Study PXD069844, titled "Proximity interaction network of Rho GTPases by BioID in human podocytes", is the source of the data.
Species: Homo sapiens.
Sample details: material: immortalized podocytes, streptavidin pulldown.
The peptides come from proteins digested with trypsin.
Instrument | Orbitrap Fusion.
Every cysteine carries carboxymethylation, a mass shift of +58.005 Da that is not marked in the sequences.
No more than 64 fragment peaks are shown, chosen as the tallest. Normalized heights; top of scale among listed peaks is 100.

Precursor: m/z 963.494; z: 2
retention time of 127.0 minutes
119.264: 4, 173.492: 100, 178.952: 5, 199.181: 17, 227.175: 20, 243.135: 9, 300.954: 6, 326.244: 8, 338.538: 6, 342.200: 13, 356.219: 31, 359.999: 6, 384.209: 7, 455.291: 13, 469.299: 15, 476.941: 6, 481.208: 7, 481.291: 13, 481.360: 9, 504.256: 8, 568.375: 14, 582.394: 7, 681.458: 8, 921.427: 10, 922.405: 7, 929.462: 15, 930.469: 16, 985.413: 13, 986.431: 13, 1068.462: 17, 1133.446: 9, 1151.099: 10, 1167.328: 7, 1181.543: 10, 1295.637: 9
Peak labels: a2 at 199.181, b2 at 227.175, internal-LVL at 326.244, internal-ELV at 342.200, b3 at 356.219, b4 at 469.299, y5 at 504.256, b5 at 568.375, b6 at 681.458, y9 at 985.413, y11-CH4SO at 1181.543
Suggested sequence: LLELVLLM[+15.9949]GNYM[+15.9949]NAGSR (good)
Molecular formula: C83H140N22O26S2
Theoretical neutral mass: 1924.9751 Da
Intensity explained: 33%
Bonds covered: 7 of 16
Protein match: Protein diaphanous homolog 3 (DIAPH3, Q9NSV4)
Observed mass: 1924.973 Da
Stretches of unproven order: L7-M8, G9-M12, N13-R17